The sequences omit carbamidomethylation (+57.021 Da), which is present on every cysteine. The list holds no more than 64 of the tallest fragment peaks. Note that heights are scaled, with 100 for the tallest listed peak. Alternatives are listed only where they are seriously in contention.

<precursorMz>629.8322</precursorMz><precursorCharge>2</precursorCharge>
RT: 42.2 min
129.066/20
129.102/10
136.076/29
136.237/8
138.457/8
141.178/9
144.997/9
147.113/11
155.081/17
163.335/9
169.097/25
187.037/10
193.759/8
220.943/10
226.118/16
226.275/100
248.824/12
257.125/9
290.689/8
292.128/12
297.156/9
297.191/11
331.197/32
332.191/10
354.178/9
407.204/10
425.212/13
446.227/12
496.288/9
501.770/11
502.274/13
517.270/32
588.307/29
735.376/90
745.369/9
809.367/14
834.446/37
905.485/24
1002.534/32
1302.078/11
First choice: AGAGPAVFAGQNAK, very high
PTMs: none | Elemental formula: C55H87N17O17 | Theoretical neutral mass: 1257.6466 Da | Mass error: +2.6 ppm | Share of listed intensity explained: 57% | Backbone bonds with an ion: 9 of 13 | Protein match: Plastid lipid-associated protein/fibrillin conserved domain-containing protein (CHLRE_07g325736v5, A0A2K3DJF7) | Residues: 138-151 | Order not fixed by the main ion series: A1-G2, A3-G4, G10-Q11, N12-A13
Ions assigned:
147.113 → y1
332.191 → y3
517.270 → y5
588.307 → y6
735.376 → y7
834.446 → y8
905.485 → y9
1002.534 → y10
501.770 → y10^2+
129.066 → b2
257.125 → b4
354.178 → b5
425.212 → b6
129.102 → y1-18
407.204 → b6-18
155.081 → int. GP
169.097 → int. PA
226.118 → int. AGP
297.156 → int. AGPA
502.274 → y10^2+ iso1

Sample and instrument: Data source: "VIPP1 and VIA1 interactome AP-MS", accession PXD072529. The study covers Synechocystis sp. PCC 6803 and Chlamydomonas reinhardtii. Recorded for this sample: extract: co-immunoprecipitation eluate, in-gel trypsin digest. Proteins were digested with trypsin. Peptides were fragmented with HCD.